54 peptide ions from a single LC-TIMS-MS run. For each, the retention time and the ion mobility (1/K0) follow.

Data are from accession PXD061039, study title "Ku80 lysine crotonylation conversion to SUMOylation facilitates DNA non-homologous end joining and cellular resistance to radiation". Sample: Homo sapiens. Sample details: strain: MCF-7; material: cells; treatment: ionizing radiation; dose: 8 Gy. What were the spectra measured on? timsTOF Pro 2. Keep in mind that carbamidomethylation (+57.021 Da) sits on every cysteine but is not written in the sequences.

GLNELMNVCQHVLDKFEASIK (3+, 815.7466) RT 77.3 min; 1/K0 = 1.026
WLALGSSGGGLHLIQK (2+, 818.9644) RT 49.9 min; 1/K0 = 1.181
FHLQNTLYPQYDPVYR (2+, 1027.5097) RT 47.1 min; 1/K0 = 1.212
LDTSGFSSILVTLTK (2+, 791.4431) RT 80.3 min; 1/K0 = 1.073
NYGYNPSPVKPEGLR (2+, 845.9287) RT 21.9 min; 1/K0 = 1.053
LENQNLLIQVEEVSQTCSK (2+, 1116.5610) RT 58.8 min; 1/K0 = 1.251
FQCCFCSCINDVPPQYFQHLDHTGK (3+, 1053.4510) RT 50.2 min; 1/K0 = 1.044
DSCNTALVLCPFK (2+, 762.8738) RT 53.1 min; 1/K0 = 1.060
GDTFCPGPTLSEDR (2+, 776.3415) RT 27.0 min; 1/K0 = 1.008
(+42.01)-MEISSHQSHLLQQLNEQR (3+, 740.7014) RT 40.9 min; 1/K0 = 0.935
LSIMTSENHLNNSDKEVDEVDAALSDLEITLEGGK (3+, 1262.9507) RT 81.9 min; 1/K0 = 1.174
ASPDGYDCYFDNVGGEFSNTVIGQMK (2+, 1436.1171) RT 75.0 min; 1/K0 = 1.345
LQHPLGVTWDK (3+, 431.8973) RT 22.7 min; 1/K0 = 0.772
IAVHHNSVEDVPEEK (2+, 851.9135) RT 7.2 min; 1/K0 = 1.068
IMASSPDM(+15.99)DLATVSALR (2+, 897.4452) RT 47.5 min; 1/K0 = 1.118
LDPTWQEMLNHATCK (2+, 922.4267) RT 47.1 min; 1/K0 = 1.150
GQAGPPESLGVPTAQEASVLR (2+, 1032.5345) RT 47.2 min; 1/K0 = 1.196
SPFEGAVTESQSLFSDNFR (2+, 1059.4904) RT 66.6 min; 1/K0 = 1.193
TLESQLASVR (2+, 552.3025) RT 26.3 min; 1/K0 = 0.876
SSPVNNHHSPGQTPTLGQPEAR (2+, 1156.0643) RT 7.9 min; 1/K0 = 1.188
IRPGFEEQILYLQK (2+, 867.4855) RT 45.4 min; 1/K0 = 1.124
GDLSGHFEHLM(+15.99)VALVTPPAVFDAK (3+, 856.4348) RT 65.9 min; 1/K0 = 0.978
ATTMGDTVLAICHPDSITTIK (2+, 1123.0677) RT 51.0 min; 1/K0 = 1.300
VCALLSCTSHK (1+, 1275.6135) RT 9.4 min; 1/K0 = 0.987
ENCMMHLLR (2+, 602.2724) RT 24.9 min; 1/K0 = 0.938
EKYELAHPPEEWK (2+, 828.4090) RT 20.5 min; 1/K0 = 1.058
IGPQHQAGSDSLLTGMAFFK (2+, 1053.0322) RT 60.4 min; 1/K0 = 1.217
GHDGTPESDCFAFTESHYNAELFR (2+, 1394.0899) RT 47.4 min; 1/K0 = 1.330
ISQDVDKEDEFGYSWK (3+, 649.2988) RT 33.5 min; 1/K0 = 0.861
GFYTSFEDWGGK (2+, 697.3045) RT 51.7 min; 1/K0 = 0.982
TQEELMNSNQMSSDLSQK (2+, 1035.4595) RT 28.7 min; 1/K0 = 1.169
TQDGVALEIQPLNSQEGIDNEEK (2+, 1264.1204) RT 50.2 min; 1/K0 = 1.314
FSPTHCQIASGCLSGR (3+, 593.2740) RT 17.2 min; 1/K0 = 0.820
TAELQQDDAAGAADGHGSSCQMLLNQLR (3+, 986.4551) RT 41.3 min; 1/K0 = 1.037
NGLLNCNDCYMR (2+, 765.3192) RT 27.8 min; 1/K0 = 1.026
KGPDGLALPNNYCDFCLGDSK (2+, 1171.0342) RT 51.4 min; 1/K0 = 1.257
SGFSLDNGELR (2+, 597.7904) RT 31.5 min; 1/K0 = 0.903
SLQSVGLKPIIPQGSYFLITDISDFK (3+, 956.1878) RT 82.1 min; 1/K0 = 1.052
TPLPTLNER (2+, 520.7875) RT 22.2 min; 1/K0 = 0.865
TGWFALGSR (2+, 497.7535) RT 41.0 min; 1/K0 = 0.845
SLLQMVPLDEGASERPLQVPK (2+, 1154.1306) RT 62.0 min; 1/K0 = 1.336
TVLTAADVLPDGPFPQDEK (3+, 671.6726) RT 61.9 min; 1/K0 = 0.860
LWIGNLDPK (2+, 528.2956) RT 44.5 min; 1/K0 = 0.886
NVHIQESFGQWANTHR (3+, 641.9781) RT 26.0 min; 1/K0 = 0.937
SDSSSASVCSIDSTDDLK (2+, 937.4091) RT 24.9 min; 1/K0 = 1.120
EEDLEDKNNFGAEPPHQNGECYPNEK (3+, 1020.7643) RT 19.0 min; 1/K0 = 1.012
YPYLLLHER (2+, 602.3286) RT 29.9 min; 1/K0 = 0.955
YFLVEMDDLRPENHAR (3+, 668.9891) RT 43.1 min; 1/K0 = 0.915
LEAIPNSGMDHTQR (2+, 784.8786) RT 13.0 min; 1/K0 = 1.063
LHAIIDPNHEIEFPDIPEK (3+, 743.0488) RT 53.5 min; 1/K0 = 0.913
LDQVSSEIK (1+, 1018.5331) RT 11.3 min; 1/K0 = 1.163
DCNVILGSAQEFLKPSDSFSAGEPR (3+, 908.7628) RT 69.2 min; 1/K0 = 0.999
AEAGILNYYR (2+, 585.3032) RT 31.9 min; 1/K0 = 0.931
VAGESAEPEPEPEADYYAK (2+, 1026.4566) RT 24.5 min; 1/K0 = 1.157